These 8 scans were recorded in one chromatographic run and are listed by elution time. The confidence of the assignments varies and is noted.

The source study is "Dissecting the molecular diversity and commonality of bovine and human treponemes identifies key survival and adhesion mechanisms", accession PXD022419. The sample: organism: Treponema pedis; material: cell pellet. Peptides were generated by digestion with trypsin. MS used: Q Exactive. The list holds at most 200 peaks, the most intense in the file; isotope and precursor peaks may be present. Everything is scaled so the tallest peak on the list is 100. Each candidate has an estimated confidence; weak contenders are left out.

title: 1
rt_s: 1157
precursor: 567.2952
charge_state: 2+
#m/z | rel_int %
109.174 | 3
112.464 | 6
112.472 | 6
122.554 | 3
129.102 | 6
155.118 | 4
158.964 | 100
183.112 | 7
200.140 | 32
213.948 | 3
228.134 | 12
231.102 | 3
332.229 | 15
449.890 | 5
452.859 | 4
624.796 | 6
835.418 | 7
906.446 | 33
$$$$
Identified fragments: y3 +GKK = 332.229; y8 = 835.418; y9 +A = 906.446; b2 +NL = 228.134; y1-H2O = 129.102; a2 = 200.140
Sequences that fit: {"NLASATEDGKK": "high"}
Monoisotopic mass: 1132.5724 Da; Backbone bonds with an ion: 3 of 10; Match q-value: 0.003

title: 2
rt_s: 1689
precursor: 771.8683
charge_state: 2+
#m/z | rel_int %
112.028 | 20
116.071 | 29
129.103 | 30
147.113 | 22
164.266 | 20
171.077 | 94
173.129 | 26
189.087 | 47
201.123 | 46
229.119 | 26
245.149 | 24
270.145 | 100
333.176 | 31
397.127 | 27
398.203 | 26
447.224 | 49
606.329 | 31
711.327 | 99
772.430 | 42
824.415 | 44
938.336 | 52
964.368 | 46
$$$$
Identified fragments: y1 +K = 147.113; y3 +GE = 333.176; y4 +N = 447.224; y6 +TY = 711.327; y7 +I = 824.415; b2 +ST = 189.087; y1-H2O = 129.103; b2-H2O = 171.077; b3-H2O = 270.145; TV-CO internal = 173.129; TV internal = 201.123; VE internal = 229.119
Sequences that fit: {"STVENTSITYNGEK": "high"}
Monoisotopic mass: 1541.7209 Da; Backbone bonds with an ion: 6 of 13; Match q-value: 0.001

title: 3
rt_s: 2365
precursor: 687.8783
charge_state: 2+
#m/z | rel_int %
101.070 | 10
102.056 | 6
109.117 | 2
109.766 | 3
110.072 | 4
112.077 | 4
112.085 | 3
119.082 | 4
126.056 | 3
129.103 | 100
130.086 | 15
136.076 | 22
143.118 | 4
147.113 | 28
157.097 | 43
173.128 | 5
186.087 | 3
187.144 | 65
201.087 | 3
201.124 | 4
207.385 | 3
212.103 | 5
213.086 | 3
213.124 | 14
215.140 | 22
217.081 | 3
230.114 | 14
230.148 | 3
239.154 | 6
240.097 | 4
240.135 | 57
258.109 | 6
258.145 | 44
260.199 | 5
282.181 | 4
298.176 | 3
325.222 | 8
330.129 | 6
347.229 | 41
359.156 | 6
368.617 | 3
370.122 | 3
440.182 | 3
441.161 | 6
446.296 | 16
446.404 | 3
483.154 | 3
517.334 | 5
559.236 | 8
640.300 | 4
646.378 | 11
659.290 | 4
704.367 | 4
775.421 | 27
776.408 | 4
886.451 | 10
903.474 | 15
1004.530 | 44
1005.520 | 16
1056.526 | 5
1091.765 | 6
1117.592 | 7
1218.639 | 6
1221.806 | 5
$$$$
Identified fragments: none made
Sequences that fit: not identified

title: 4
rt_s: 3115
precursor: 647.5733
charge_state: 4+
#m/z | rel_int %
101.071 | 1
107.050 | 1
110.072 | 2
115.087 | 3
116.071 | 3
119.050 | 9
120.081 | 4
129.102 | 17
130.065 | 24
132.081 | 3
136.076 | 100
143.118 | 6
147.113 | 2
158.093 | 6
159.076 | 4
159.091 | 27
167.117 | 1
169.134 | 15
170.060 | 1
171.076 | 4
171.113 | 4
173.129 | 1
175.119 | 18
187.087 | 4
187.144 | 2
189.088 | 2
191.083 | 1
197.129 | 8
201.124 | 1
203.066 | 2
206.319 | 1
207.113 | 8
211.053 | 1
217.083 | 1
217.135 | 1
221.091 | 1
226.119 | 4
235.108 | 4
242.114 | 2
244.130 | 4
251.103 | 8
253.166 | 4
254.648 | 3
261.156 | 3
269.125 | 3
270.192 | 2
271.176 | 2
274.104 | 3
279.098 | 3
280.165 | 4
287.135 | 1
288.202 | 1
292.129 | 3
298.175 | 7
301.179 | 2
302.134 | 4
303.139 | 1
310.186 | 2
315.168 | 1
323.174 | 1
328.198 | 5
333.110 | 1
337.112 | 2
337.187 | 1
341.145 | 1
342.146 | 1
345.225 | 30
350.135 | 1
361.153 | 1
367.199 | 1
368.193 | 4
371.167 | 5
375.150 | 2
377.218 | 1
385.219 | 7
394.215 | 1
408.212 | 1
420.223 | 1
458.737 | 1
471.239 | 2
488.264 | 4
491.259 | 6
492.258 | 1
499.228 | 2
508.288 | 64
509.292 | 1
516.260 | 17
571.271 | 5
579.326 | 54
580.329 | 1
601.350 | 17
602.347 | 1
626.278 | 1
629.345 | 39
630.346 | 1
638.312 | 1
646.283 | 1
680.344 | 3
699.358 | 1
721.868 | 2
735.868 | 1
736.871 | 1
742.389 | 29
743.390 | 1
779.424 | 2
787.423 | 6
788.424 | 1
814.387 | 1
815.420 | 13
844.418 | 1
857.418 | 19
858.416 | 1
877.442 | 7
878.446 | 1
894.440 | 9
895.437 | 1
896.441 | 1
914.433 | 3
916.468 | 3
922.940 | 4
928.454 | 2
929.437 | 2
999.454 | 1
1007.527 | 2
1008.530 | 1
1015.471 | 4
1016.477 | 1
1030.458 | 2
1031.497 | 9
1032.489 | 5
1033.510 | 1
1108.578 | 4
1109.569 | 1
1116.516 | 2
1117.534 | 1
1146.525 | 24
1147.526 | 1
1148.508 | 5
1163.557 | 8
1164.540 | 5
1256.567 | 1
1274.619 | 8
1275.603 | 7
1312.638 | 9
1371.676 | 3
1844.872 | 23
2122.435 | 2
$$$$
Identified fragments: y1 +R = 175.119; y2 +I = 288.202; y3 +G = 345.225; y4 +Y = 508.288; y4^2 = 254.648; y5 +A = 579.326; y6 +Y = 742.389; y7 +D = 857.418; y8 +A = 928.454; y12 = 1312.638; b2 +LR = 270.192; b3 +D = 385.219; b4 +M = 516.260; b5 +I = 629.345; b6 +W = 815.420; b6^2 = 408.212; b7 +T = 916.468; b7^2 = 458.737; b8 +D = 1031.497; b9 +D = 1146.525; b10 +K = 1274.619; b11 +P = 1371.676; b12^2 +V = 735.868; b16 = 1844.872; b16^2 = 922.940; y1-NH3 = 158.093; y2-NH3 = 271.176; y3-NH3 = 328.198; y4-NH3 = 491.259; b2-NH3 = 253.166; b3-NH3 = 368.193; b4-NH3 = 499.228; b16-NH3^2 = 914.433; a4 = 488.264; a5 = 601.350; a6 = 787.423; GI-CO internal = 143.118; SA internal = 159.076; PV-CO internal = 169.134; TS-H2O internal = 171.076; GI internal = 171.113; VT-CO internal = 173.129; TS internal = 189.088; PV internal = 197.129; VT internal = 201.124; YA-CO internal = 207.113; TD internal = 217.083; YG internal = 221.091; YA internal = 235.108; DK internal = 244.130; DY-CO internal = 251.103; SAD internal = 274.104; DY internal = 279.098; PVT-H2O internal = 280.165; AYG internal = 292.129; PVT internal = 298.175; ADY internal = 350.135; TSAD internal = 375.150; PVTSAD internal = 571.271; imm Y = 136.076; imm W = 159.091; y4-NH3 iso1 = 492.258; y4 iso1 = 509.292; y5 iso1 = 580.329; b5 iso1 = 630.346; y6 iso1 = 743.390; a6 iso1 = 788.424; y7 iso1 = 858.416; b9 iso1 = 1147.526
Sequences that fit: {"LRDMIWTDDKPVTSADYAYGIR at M+1": "high"}
Monoisotopic mass: 2585.2584 Da; Backbone bonds with an ion: 19 of 21
Probably co-isolated: GQTIDVYGWVR (2+, m/z 647.33): b3 = 287.135; y6 = 779.424; y7 = 894.440; y8 = 1007.527; y9 = 1108.578

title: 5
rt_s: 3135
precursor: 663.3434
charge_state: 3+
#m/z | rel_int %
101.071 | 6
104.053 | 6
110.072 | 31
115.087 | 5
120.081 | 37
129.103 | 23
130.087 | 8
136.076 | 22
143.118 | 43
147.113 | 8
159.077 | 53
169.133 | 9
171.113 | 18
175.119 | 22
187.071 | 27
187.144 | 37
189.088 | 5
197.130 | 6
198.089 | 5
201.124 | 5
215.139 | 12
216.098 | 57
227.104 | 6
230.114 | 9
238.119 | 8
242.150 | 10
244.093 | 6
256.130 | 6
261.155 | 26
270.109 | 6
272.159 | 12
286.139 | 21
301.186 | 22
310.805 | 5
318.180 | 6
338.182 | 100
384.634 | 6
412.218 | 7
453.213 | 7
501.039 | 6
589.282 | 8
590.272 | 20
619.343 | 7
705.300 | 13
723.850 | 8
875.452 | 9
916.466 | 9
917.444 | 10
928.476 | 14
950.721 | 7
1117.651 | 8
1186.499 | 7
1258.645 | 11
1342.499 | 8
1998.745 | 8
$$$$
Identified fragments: none made
Sequences that fit: not identified

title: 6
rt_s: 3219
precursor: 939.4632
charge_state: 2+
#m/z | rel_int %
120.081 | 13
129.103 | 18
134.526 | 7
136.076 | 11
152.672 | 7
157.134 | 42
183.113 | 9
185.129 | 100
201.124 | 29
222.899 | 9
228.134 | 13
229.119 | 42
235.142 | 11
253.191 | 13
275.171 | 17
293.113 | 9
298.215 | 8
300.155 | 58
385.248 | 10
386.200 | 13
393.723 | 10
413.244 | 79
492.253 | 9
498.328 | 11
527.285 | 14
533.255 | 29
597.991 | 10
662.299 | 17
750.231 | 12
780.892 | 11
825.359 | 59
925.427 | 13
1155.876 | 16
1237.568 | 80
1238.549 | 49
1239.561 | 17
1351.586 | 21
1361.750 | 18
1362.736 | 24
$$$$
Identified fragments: none made
Sequences that fit: unidentified

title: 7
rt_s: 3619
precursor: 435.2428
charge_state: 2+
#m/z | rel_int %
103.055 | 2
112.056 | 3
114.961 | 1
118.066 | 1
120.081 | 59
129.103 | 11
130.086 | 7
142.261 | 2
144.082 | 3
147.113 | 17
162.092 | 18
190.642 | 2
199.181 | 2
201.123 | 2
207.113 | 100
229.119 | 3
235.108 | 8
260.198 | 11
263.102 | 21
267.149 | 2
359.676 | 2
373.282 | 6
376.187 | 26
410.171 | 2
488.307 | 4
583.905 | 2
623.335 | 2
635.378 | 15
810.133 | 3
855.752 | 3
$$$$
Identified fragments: y1 +K = 147.113; y2 +I = 260.198; y3 +L = 373.282; y4 +D = 488.307; y5 +F = 635.378; b2 +SF = 235.108; y1-H2O = 129.103; y1-NH3 = 130.086; a2 = 207.113; DL-CO internal = 201.123; DL internal = 229.119; FD internal = 263.102; FDL internal = 376.187; FFD internal = 410.171; imm F = 120.081
Sequences that fit: {"SFFDLIK": "high"}
Monoisotopic mass: 868.4695 Da; Backbone bonds with an ion: 5 of 6; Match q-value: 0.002

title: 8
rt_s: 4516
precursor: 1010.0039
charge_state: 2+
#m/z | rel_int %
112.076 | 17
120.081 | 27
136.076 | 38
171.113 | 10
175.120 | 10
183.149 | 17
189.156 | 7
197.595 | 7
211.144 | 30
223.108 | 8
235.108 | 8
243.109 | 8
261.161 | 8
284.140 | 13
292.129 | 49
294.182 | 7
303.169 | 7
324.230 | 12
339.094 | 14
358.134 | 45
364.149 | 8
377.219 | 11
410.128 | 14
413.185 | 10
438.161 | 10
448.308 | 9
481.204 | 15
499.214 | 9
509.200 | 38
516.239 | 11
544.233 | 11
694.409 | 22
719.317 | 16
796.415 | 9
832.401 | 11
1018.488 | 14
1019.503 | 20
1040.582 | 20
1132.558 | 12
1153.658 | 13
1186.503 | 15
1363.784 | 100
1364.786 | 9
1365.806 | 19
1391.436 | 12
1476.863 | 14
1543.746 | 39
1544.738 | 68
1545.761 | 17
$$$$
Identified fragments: y1 +R = 175.120; y6 = 719.317; y7 +L = 832.401; y8 +W = 1018.488; y12 = 1543.746; b2 +YA = 235.108; b3 +G = 292.129; imm Y = 136.076; y12 iso1 = 1544.738
Sequences that fit: {"YAGLAPWEIWLSEAQER": "high"}
Monoisotopic mass: 2017.9898 Da; Backbone bonds with an ion: 7 of 16; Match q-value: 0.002
Probably co-isolated: AGNDSVIPILFQAGYLTIK (2+, m/z 1010.56): b3 = 243.109; b4 = 358.134; b6 = 544.233; y6 = 694.409; y10 = 1153.658